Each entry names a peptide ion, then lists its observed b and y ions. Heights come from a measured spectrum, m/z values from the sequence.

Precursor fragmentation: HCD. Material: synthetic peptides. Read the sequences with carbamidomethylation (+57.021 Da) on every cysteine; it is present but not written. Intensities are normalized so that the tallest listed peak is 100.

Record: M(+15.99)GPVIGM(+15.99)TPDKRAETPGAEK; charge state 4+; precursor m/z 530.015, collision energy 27
147.1128; 2 y1
205.0641; 11 b2
302.1169; 1 b3
362.8683; 3 y10^3+
401.1853; 1 b4
433.5615; 3 y12^3+
467.2440; 1 y13^3+
479.7513; 2 y9^2+
501.2667; 1 y5
514.2694; 100 b5
516.2559; 2 y14^3+
535.2630; 23 y15^3+
543.7988; 10 y10^2+
571.2908; 1 b6
572.9577; 28 y16^3+
605.9805; 9 y17^3+
638.3314; 45 y18^3+
649.8386; 8 y12^2+
657.3386; 19 y19^3+
658.3285; 1 b12^2+
700.3624; 5 y13^2+
773.8801; 2 y14^2+
802.3909; 7 y15^2+
802.3941; 7 y8
858.9329; 7 y16^2+
908.4671; 1 y17^2+
1031.4536; 1 b10

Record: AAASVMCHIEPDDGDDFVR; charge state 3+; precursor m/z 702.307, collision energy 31
143.0815; 83 b2
175.1190; 19 y1
214.1186; 20 b3
274.1874; 4 y2
301.1506; 9 b4
400.2191; 3 b5
412.1827; 2 y7^2+
421.2558; 24 y3
518.2225; 27 y9^2+
536.2827; 26 y4
651.3097; 5 y5
707.8153; 24 y12^2+
708.3311; 52 y6
787.8306; 16 y13^2+
823.3581; 31 y7
828.3491; 4 b8
853.3509; 24 y14^2+
902.8851; 15 y15^2+
938.3850; 19 y8
946.4011; 27 y16^2+
981.9197; 29 y17^2+
1017.4382; 5 y18^2+
1035.4377; 100 y9
1070.4757; 9 b10
1164.4803; 41 y10
1277.5645; 27 y11
1414.6233; 8 y12
1574.6541; 4 y13

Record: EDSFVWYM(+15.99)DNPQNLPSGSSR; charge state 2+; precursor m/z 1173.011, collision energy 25
175.1190; 2 y1
262.1510; 2 y2
332.1089; 2 b3
349.1830; 2 y3
406.2045; 2 y4
479.1772; 6 b4
493.2365; 3 y5
578.2457; 10 b5
590.2892; 100 y6
703.3734; 18 y7
764.3250; 9 b6
817.4163; 11 y8
884.3914; 23 y15^2+
927.3883; 6 b7
933.9256; 4 y16^2+
1042.5276; 38 y10
1050.9758; 2 y18^2+
1074.4237; 2 b8
1156.5706; 12 y11
1189.4507; 2 b9
1271.5974; 10 y12
1303.4935; 8 b10
1418.6328; 14 y13
1581.6962; 14 y14
1755.7319; 10 b14
1767.7755; 11 y15